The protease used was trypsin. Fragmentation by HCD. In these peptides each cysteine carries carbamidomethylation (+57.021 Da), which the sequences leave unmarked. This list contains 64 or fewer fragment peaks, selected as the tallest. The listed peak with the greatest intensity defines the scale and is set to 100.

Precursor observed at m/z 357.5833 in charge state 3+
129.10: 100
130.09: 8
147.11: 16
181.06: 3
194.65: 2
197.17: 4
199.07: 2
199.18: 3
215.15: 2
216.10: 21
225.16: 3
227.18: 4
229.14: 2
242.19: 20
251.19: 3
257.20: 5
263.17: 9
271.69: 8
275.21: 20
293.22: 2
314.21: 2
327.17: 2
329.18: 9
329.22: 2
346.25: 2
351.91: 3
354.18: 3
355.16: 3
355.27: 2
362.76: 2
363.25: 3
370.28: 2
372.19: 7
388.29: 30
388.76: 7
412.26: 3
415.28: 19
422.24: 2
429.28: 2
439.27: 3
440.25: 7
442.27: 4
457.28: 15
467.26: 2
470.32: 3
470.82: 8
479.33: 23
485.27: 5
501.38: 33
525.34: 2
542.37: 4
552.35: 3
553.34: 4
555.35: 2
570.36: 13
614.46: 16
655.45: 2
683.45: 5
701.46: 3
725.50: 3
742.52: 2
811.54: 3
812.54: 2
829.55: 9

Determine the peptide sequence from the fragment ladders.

The precursor, m/z 357.5833 with charge state 3+, has neutral mass 1069.728 Da.

Reading the y ions from the C-terminus, with water plus a proton (19.018) as the start:
y1 147.11: +128.09 = K
y2 275.21: +128.10 = K
y3 388.29: +113.08 = L/I
y4 501.38: +113.09 = L/I
y5 614.46: +113.08 = L/I
y6 742.52: +128.06 = Q
y7 829.55: +87.03 = S
From the last y ion to the whole peptide (MH+): 241.19 = tentatively K + L/I, order unknown

Beginning at a proton (1.007), read the b ions from the N-terminus:
b2 242.19: +241.18 = tentatively K + L/I, order unknown
b3 329.22: +87.03 = S
b4 457.28: +128.06 = Q
b5 570.36: +113.08 = L/I
b6 683.45: +113.09 = L/I
Subtract the last b ion from the whole peptide (MH+, less water): 369.27 = an unresolved gap

The steps fix {241.18}SQLLLKK, where a mass stands for residues that they leave open. Any L could be I.

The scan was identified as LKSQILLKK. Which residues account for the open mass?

Gap 241.18 -> LK (241.179)
The peptide's calculated mass is 1069.722 Da.

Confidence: 99%
Interpreted peaks: 129.10 is y1-H2O, 130.09 is y1-NH3, 147.11 is y1, 194.65 is y3++, 199.18 is internal-IL-CO, 216.10 is internal-SQ, 225.16 is b2-NH3, 227.18 is internal-IL, 229.14 is b4++, 242.19 is b2, 251.19 is y4++, 257.20 is y2-H2O, 275.21 is y2, 329.18 is internal-SQI, 329.22 is b3, 351.91 is precursor-NH3+++, 355.27 is internal-LLK, 363.25 is y6-NH3++, 370.28 is y3-H2O, 388.29 is y3, 415.28 is y7++, 429.28 is a4, 439.27 is b4-H2O, 440.25 is b4-NH3, 442.27 is internal-SQIL, 457.28 is b4, 470.32 is y8-H2O++, 470.82 is y8-NH3++, 479.33 is y8++, 501.38 is y4, 542.37 is a5, 552.35 is b5-H2O, 553.34 is b5-NH3, 570.36 is b5, 614.46 is y5, 655.45 is a6, 683.45 is b6, 725.50 is y6-NH3, 742.52 is y6, 811.54 is y7-H2O, 829.55 is y7